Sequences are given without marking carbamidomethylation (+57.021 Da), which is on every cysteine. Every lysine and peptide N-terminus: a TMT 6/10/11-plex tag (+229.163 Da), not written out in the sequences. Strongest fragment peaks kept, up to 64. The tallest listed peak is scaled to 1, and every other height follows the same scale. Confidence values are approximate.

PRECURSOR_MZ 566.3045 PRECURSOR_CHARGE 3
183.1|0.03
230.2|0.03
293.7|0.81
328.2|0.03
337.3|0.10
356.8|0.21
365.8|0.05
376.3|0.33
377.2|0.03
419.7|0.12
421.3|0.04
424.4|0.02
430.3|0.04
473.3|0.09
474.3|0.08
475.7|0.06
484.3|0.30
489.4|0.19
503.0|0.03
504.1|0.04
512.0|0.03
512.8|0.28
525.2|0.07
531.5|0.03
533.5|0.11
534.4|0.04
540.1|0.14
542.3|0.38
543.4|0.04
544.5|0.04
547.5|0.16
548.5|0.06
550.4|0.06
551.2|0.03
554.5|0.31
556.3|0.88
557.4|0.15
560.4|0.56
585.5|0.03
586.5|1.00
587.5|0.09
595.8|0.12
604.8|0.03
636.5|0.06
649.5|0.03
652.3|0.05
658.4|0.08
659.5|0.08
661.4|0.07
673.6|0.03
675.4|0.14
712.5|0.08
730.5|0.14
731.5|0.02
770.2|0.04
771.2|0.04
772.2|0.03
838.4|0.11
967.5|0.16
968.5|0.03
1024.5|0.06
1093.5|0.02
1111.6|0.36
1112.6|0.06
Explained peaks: 586.5 (y3) | 556.3 (b8++) | 293.7 (y3++) | 560.4 (precursor-H2O+++) | 1111.6 (b8) | 376.3 (y1) | 484.3 (b6++) | 512.8 (b7++) | 356.8 (y5-H2O++) | 489.4 (y2) | 547.5 (b8-H2O++) | 967.5 (b6) | 675.4 (b4) | 730.5 (y5) | 595.8 (b9-H2O++) | 419.7 (b5++) | 838.4 (b5) | 337.3 (y4++) | 587.5 (y3 13C) | 712.5 (y5-H2O) | 658.4 (b4-NH3) | 1024.5 (b7) | 1112.6 (b8 13C) | 652.3 (b10-H2O++) | 365.8 (y5++) | 421.3 (y6-H2O++) | 512.0 (y7++) | 673.6 (y4) | 604.8 (b9++) | 377.2 (y1 13C) | 968.5 (b6 13C) | 731.5 (y5 13C) | 1093.5 (b8-H2O)
Ranked matches:
* EAMNYEGSPIK | 99%
Chemical formula: C69[13C]8H123N15[15N]2O23S
Calculated monoisotopic mass: 1695.8908 Da
Precursor mass error: +0.5 ppm
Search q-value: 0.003
Species: Homo sapiens
Termini: one end was not made by the enzyme
Residues whose order the peaks leave open: E1-N4

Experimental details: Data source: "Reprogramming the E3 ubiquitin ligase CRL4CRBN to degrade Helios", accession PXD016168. Taxon: Homo sapiens. Sample details: run type: fraction series; strain: Jurkat; material: cells; health: T-cell acute lymphoblastic leukemia cell line; time: 4 hours; tmt channels: vehicle (DMSO) x3, ALV1 1 µM, ALV2 1 µM; fraction: 9. Digestion was done with trypsin. Instrument = Orbitrap Fusion Lumos; fragmentation = CID. Fragment masses are of low resolution, good to about 0.5 m/z.